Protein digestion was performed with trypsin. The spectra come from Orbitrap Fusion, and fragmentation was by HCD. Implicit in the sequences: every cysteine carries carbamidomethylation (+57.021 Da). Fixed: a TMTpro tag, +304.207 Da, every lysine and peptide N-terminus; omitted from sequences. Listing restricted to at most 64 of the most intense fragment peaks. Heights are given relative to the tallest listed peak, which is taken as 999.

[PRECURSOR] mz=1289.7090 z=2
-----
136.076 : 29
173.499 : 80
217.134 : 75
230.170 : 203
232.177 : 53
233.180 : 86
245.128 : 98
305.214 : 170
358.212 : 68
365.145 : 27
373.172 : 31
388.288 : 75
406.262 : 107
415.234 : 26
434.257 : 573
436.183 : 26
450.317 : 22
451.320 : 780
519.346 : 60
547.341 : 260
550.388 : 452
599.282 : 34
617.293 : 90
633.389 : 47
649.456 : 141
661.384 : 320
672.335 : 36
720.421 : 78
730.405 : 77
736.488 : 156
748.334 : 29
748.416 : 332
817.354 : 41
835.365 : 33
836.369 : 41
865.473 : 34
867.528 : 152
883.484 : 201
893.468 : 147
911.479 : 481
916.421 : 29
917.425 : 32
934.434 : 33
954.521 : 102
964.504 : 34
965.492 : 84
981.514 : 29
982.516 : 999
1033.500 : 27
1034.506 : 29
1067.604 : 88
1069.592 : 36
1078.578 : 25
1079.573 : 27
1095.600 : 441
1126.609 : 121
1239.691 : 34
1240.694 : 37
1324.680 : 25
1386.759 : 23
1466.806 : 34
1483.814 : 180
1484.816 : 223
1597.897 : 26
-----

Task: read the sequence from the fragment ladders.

Precursor m/z = 1289.7090, charge = 2+, neutral mass = 2577.403 Da.

y series, read from the C-terminus, beginning at water plus a proton (19.018):
y1 451.320: +432.302 = K(+304.21)
y2 550.388: +99.068 = V
y3 649.456: +99.068 = V
y4 736.488: +87.032 = S
y5 867.528: +131.040 = M
y7 1069.592: +202.064 = tentatively A + M, or D + S, order unknown
y8 1126.609: +57.017 = G
y9 1239.691: +113.082 = L/I
y10 1386.759: +147.068 = F
y11 1483.814: +97.055 = P
Delta mass, final y ion to intact peptide (MH+): 1094.60 = a gap of unknown composition

b series from the N-terminal end, starting value H+ (1.007):
b1 434.257: +433.250 = E with the terminal +304.21
b2 547.341: +113.084 = L/I
b3 661.384: +114.043 = N
b4 748.416: +87.032 = S
b5 911.479: +163.063 = Y
b6 982.516: +71.037 = A
b7 1095.600: +113.084 = L/I

Together the steps give ELNSYALPFLG{202.064}MSVVK, with each open stretch written as its mass. L = Leu or Ile.

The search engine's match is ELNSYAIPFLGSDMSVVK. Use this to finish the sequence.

Gap 202.064 -> SD (202.059)
Its calculated mass is 2577.401 Da, and the precursor gives 2577.403.

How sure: near certain
Ions assigned: 136.076 -> immonium Y, 217.134 -> internal PF-CO, 245.128 -> internal PF, 305.214 -> intact tag, 358.212 -> internal IPF, 365.145 -> internal NSY, 373.172 -> internal LGSD, 406.262 -> a1, 415.234 -> internal PFLG, 434.257 -> b1, 436.183 -> internal NSYA, 451.320 -> y1, 519.346 -> a2, 547.341 -> b2, 550.388 -> y2, 617.293 -> internal PFLGSD, 633.389 -> a3, 649.456 -> y3, 661.384 -> b3, 720.421 -> a4, 730.405 -> b4-H2O, 736.488 -> y4, 748.416 -> b4, 867.528 -> y5, 883.484 -> a5, 893.468 -> b5-H2O, 911.479 -> b5, 954.521 -> a6, 964.504 -> b6-H2O, 965.492 -> b6-NH3, 982.516 -> b6, 1067.604 -> a7, 1069.592 -> y7, 1078.578 -> b7-NH3, 1079.573 -> b7-NH3 M+1, 1095.600 -> b7, 1126.609 -> y8, 1239.691 -> y9, 1240.694 -> y9 M+1, 1386.759 -> y10, 1483.814 -> y11, 1484.816 -> y11 M+1